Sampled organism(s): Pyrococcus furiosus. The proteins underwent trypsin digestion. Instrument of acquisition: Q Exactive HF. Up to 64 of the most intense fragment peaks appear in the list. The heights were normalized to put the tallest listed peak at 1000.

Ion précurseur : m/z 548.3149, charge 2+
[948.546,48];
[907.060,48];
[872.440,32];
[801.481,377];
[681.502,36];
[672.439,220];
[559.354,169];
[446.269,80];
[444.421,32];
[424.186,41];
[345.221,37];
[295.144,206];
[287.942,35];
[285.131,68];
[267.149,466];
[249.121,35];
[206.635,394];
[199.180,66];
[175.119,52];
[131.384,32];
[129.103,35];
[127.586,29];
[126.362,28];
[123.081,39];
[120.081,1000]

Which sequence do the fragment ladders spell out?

The precursor ion (m/z 548.3149, charge 2+) has a neutral mass of 1094.615 Da.

y fragments, read from the C-terminus, starting with one water and one proton (19.018):
y1 175.119: +156.101 = R
y3 345.221: +170.102 = a gap that could be A + V, or G + L/I
y4 446.269: +101.048 = T
y5 559.354: +113.085 = L/I
y6 672.439: +113.085 = L/I
y7 801.481: +129.042 = E
y8 948.546: +147.065 = F
Going from the last y ion to the whole peptide (MH+): 147.08 = F

Reading the b ions from the N-terminus, with a proton (1.007) as the start:
b2 295.144: +294.137 = possibly F + F
b3 424.186: +129.042 = E

From these steps alone: FFELLT[170.102]R. L is written for L/I.

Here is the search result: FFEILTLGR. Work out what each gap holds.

The gap of 170.102 is LG, calculated 170.106.
Its calculated mass is 1094.612 Da, and the precursor gives 1094.615.

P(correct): 0.99
Labelled peaks: immonium F (120.081), a_2 (267.149), y_7 (801.481), y_6 (672.439), b_2 (295.144), y_5 (559.354), y_4 (446.269), y_1 (175.119), y_8 (948.546), b_3 (424.186), y_3 (345.221)